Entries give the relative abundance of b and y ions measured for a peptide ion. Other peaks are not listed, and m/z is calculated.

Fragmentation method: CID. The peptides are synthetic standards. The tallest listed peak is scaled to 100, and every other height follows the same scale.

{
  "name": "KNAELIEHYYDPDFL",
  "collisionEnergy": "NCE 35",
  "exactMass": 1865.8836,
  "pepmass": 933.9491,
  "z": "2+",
  "moz": [279.170,314.182,394.197,399.721,443.225,468.251,491.250,549.783,556.309,606.277,631.314,656.298,669.393,688.828,712.840,737.354,769.340,777.362,794.868,798.436,868.402,935.495,1069.463,1098.558,1198.505,1261.621,1311.589,1376.648,1424.673,1473.701,1553.716,1588.728,1624.753,1735.796,1738.796],
  "intensity": [3,2,1,1,2,1,48,2,4,9,3,1,11,13,1,3,4,2,57,10,97,1,13,17,14,24,6,100,3,1,1,2,1,1,2],
  "annotation": ["y2","b3","y3","b7++","b4","b8++","y4","b9++","b5","y5","b10++","y10++","b6","b11++","y11++","b12++","y6","y12++","b13++","b7","b14++","b8","y8","b9","y9","b10","y10","b11","y11","b12","y12","b13","y13","b14","y14"]
}

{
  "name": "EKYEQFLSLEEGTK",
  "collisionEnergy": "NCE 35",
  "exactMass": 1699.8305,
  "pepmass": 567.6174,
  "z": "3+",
  "moz": [211.108,217.616,248.160,258.145,282.137,305.182,338.679,339.658,382.195,413.193,421.208,434.225,438.737,469.735,512.271,513.251,550.251,563.267,576.301,634.314,676.351,678.309,698.835,722.354,727.346,763.383,777.870,786.401,825.378,876.467,938.462,1023.536,1025.494,1138.578],
  "intensity": [2,2,3,5,3,12,7,4,19,12,9,21,14,33,12,22,73,8,5,14,36,9,5,10,12,100,13,10,12,10,8,2,3,1],
  "annotation": ["b3++","y4++","y2","b2","y5++","y3","y6++","b5++","y7++","b6++","b3","y4","y8++","b7++","y9++","b8++","b4","y5","y10++","b10++","y6","b5","b11++","y12++","b12++","y7","b13++","y13++","b6","y8","b7","y9","b8","b9"]
}

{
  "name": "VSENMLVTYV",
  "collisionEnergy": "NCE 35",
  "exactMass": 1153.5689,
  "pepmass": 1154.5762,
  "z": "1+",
  "moz": [382.197,430.193,481.266,561.234,594.350,674.318,725.390,773.386,839.433,874.434,968.476,1037.497,1055.508],
  "intensity": [1,1,1,3,2,28,3,45,13,18,1,100,5],
  "annotation": ["y3","b4","y4","b5","y5","b6","y6","b7","y7","b8","y8","b9","y9"]
}